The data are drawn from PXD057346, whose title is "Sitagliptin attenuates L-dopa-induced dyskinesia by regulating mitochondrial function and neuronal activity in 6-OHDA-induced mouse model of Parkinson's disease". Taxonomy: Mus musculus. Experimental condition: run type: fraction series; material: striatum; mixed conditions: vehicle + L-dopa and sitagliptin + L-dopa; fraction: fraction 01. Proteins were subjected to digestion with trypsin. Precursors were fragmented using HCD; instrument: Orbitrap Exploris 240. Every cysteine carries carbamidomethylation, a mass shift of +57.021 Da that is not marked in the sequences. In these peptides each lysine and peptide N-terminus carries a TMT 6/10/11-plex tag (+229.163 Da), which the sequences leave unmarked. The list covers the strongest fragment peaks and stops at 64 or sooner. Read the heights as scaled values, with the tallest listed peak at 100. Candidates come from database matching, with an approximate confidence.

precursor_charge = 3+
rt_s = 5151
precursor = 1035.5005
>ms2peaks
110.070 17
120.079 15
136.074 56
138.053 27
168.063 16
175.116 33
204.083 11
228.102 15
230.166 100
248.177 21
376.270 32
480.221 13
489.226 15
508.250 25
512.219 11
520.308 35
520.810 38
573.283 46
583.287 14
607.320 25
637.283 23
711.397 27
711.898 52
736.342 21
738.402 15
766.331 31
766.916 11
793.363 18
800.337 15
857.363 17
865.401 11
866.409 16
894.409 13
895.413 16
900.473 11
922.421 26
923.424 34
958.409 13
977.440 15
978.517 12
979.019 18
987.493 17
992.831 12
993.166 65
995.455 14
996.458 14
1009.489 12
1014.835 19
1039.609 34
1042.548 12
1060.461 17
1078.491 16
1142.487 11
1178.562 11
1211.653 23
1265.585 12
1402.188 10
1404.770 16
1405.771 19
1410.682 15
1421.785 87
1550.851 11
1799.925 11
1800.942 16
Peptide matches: {"MM[Oxidation]EYGTTM[Oxidation]VSYQPLGDKVNFFR": "50%", "M[Oxidation]MEYGTTM[Oxidation]VSYQPLGDKVNFFR": "45%"}
The doubt is over which residue is modified.
Taxon: Mus musculus
Interpreted peaks, taking the likeliest candidate:
y1+ 175.116
y4+ 583.287
y6+ 1039.609
y6++ 520.308
y8+ 1211.653
y10+ 1421.785
y10++ 711.397
y13+ 1799.925
y13++ 900.473
b3+ 637.283
b4+ 800.337
b5+ 857.363
b6+ 958.409
y10-NH3+ 1404.770
y11-NH3++ 766.916
b3-CH4SO+ 573.283
b4-CH4SO+ 736.342
b5-CH4SO+ 793.363
b6-CH4SO+ 894.409
b7-CH4SO+ 995.455
b8-CH4SO+ 1142.487
internal VNFF 508.250
F immonium 120.079
Y immonium 136.074
tag ion 230.166
y6++ 13C 520.810
b7-CH4SO+ 13C 996.458
y10-NH3+ 13C 1405.771
y13+ 13C 1800.942